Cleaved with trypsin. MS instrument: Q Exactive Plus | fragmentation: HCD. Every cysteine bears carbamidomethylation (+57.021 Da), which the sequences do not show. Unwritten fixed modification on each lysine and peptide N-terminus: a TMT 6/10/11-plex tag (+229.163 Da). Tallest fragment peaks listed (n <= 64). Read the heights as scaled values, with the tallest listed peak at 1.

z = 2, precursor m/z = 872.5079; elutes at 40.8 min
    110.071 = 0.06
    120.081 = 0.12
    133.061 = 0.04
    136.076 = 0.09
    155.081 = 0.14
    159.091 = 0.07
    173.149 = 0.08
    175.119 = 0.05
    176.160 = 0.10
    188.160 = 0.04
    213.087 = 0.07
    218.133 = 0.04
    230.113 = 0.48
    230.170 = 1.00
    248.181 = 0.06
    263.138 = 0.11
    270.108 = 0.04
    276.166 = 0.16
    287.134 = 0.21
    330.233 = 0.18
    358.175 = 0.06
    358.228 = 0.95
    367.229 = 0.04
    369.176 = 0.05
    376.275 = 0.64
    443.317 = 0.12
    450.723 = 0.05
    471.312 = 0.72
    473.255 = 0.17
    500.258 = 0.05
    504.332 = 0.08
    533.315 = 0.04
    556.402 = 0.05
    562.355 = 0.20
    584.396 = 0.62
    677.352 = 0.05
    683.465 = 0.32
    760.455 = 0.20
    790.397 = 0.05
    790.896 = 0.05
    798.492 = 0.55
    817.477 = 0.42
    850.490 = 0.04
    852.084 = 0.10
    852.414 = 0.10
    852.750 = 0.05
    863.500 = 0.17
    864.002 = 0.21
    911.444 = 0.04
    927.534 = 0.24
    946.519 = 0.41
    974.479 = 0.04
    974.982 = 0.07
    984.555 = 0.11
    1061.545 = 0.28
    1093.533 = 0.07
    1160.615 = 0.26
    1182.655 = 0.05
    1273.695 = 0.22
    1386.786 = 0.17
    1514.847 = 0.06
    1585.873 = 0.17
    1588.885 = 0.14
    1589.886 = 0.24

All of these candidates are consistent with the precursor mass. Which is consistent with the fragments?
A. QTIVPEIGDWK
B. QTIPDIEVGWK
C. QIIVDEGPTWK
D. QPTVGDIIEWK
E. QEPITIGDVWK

C: QIIVDEGPTWK.

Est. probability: 0.99
Peak identities:
376.275 y1
562.355 y2
760.455 y4
817.477 y5
946.519 y6
1061.545 y7
1160.615 y8
1273.695 y9
1386.786 y10
358.228 b1
471.312 b2
584.396 b3
683.465 b4
798.492 b5
927.534 b6
984.555 b7
1182.655 b9
330.233 a1
443.317 a2
556.402 a3
863.500 parent-H2O 2+
155.081 internal GP
159.091 imm W
230.170 cleaved tag
864.002 parent-H2O 2+ 13C